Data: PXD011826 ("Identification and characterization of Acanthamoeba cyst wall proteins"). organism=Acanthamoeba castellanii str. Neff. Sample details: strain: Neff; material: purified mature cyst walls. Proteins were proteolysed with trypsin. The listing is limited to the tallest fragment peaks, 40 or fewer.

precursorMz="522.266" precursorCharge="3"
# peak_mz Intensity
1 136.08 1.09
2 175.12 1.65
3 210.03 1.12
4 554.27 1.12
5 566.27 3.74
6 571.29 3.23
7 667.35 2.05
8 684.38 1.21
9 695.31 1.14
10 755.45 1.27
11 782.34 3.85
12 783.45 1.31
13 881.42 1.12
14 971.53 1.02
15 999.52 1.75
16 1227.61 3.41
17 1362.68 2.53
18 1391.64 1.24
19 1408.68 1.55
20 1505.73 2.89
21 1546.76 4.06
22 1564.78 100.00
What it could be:
* RREEIVSEGGGGYR - almost certain
Mods: none
Intensity explained: 93%
Cleavages seen: 8 of 13
Stretches of unproven order: R2-E4
Explained peaks:
| m/z | ion |
|---|---|
| 175.12 | y1 +R |
| 566.27 | y6 |
| 695.31 | y7 +E |
| 782.34 | y8 +S |
| 881.42 | y9 +V |
| 1408.68 | y13 |
| 571.29 | b4 |
| 684.38 | b5 +I |
| 783.45 | b6 +V |
| 999.52 | b8 +SE |
| 1227.61 | b12 |
| 1391.64 | y13-NH3 |
| 554.27 | b4-NH3 |
| 667.35 | b5-NH3 |
| 755.45 | a6 |
| 971.53 | a8 |
| 1564.78 | prec |
| 136.08 | Imm-Y |